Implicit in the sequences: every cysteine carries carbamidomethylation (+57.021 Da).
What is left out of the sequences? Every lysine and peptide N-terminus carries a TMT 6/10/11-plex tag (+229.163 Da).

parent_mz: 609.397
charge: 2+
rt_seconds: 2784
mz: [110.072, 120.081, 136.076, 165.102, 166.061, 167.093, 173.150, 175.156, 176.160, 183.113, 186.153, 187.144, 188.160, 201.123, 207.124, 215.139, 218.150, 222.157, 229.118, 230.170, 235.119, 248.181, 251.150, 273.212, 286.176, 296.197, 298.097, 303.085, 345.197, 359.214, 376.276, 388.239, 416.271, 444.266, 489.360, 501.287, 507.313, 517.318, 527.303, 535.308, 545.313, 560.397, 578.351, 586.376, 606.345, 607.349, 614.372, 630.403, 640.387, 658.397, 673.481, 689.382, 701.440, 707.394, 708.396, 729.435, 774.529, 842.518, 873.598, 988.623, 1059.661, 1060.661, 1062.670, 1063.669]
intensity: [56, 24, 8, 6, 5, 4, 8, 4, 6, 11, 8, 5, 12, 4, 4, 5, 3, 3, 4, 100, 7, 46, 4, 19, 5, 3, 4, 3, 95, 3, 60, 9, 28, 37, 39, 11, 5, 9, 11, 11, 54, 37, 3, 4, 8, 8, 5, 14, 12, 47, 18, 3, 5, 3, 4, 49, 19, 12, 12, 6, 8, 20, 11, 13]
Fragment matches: 376.28: y1 +K | 489.36: y2 +L | 560.40: y3 +A | 673.48: y4 +L | 774.53: y5 +T | 873.60: y6 +V | 345.20: b1 +D | 444.27: b2 +V | 545.31: b3 +T | 658.40: b4 +L | 729.44: b5 +A | 842.52: b6 +L | 527.30: b3-H2O | 640.39: b4-H2O | 416.27: a2 | 517.32: a3 | 630.40: a4 | 701.44: a5 | 183.11: internal-VT-H2O | 187.14: internal-TL-CO | 201.12: internal-VT | 215.14: internal-TL | 286.18: internal-TLA | 230.17: tag ion
Peptide matches:
- DVTLALK (confidence 0.99)
PTMs: only the fixed ones
Elemental formula: C50[13C]8H102N10[15N]2O15
Share of listed intensity explained: 65%
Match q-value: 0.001
Protein's organism: Plasmodium falciparum
Precursor neutral mass: 1216.779 Da

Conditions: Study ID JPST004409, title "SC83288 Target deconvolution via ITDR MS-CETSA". Organism: Plasmodium falciparum. The sample: run type: fraction series; material: live cells; treatment: SC83288 dose series and vehicle (DMSO); thermal challenge temperature: 37 °C; TMT channels: 10-point SC83288 concentration range and DMSO; fraction: 8. The digesting enzyme was trypsin. Setup: Q Exactive, HCD.